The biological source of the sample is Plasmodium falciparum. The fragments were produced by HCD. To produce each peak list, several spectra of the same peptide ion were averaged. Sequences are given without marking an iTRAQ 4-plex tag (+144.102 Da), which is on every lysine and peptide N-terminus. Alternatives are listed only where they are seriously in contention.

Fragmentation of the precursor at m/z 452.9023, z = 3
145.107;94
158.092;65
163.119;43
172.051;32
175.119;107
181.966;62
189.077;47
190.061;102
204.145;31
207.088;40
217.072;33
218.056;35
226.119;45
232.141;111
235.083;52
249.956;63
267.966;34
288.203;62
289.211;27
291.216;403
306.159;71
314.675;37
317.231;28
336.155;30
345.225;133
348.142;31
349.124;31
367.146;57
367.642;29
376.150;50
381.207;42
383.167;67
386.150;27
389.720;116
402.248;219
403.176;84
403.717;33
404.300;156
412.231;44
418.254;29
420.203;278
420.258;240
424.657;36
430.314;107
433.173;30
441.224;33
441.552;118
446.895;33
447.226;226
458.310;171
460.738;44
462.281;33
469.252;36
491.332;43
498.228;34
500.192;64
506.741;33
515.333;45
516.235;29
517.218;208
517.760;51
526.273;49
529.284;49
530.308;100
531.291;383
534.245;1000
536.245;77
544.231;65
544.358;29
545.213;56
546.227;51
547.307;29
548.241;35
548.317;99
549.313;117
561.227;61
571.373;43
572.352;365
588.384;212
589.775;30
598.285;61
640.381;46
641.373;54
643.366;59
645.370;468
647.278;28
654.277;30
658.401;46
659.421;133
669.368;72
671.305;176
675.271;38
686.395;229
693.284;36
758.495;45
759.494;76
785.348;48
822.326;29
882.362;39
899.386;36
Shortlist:
1) SLLNNHNNMR: 99%
Modifications: only the fixed ones
Molecular formula: C52[13C]3H93N20[15N]O17S
Calculated mass: 1355.6850 Da
Share of listed intensity explained: 45%
Stretches of unproven order: none
Ions assigned: {"175.119": "y1", "306.159": "y2", "420.203": "y3", "534.245": "y4", "671.305": "y5", "336.155": "y5++", "785.348": "y6", "899.386": "y7", "506.741": "y8++", "232.141": "b1", "345.225": "b2", "458.310": "b3", "572.352": "b4", "686.395": "b5", "412.231": "b6++", "469.252": "b7++", "526.273": "b8++", "158.092": "y1-NH3", "403.176": "y3-NH3", "516.235": "y4-H2O", "517.218": "y4-NH3", "654.277": "y5-NH3", "882.362": "y7-NH3", "498.228": "y8-NH3++", "669.368": "b5-NH3", "403.717": "b6-NH3++", "460.738": "b7-NH3++", "517.760": "b8-NH3++", "204.145": "a1", "317.231": "a2", "430.314": "a3", "544.358": "a4", "658.401": "a5", "446.895": "parent-H2O+++", "447.226": "parent-NH3+++", "145.107": "whole tag"}